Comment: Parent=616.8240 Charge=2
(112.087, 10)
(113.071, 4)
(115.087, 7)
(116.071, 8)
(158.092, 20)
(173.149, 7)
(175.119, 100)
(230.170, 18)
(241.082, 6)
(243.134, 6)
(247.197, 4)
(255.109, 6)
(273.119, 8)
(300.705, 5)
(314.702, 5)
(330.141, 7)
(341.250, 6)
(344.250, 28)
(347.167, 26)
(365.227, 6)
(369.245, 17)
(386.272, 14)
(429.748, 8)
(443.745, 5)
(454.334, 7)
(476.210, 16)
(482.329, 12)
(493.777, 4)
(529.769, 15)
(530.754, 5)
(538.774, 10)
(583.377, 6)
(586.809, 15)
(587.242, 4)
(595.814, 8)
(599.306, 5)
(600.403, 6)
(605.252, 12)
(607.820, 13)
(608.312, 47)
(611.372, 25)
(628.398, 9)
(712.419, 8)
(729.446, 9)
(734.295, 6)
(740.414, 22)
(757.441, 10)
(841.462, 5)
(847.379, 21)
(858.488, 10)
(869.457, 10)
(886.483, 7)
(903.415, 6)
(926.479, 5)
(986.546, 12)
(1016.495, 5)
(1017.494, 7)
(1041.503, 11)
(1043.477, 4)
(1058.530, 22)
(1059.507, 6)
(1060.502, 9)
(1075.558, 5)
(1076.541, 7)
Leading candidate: (+229.16)-RLEEEGDR
Estimated confidence: very high
Could also be: none close
Theoretical neutral mass: 1231.6360 Da
Precursor error: -2.0 ppm
Intensity explained: 67%
Bonds covered: 6 of 7
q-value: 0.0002
Protein: Cullin-4A (CUL4A, Q13619)
Species: Homo sapiens
Observed mass: 1231.633 Da
Stretches of unproven order: G6-D7
Explained peaks: imm(R-NH3) (112.087) | y1-NH3 (158.092) | y1 (175.119) | cleaved tag (230.170) | internal-LE (243.134) | y2-NH3 (273.119) | y3-NH3 (330.141) | y3 (347.167) | b1 (386.272) | b5 2+ (443.745) | y4 (476.210) | b2-NH3 (482.329) | b7 2+ (529.769) | y5-H2O (587.242) | a3 (600.403) | y5 (605.252) | p-H2O 2+ (607.820) | p-NH3 2+ (608.312) | b3-NH3 (611.372) | b3 (628.398) | a4 (729.446) | y6 (734.295) | b4-NH3 (740.414) | b4 (757.441) | y7 (847.379) | a5 (858.488) | b5-NH3 (869.457) | b5 (886.483) | b6-NH3 (926.479) | b7-NH3 (1041.503) | b7 (1058.530)

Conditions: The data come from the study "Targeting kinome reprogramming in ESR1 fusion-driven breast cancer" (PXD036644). Species listed for the study: Homo sapiens and Mus musculus. Conditions of this sample: material: patient-derived xenograft tumor; clinical group: ER-positive breast cancer; fraction: 05. The enzyme used for digestion was trypsin. Data were collected with HCD fragmentation on LTQ Orbitrap.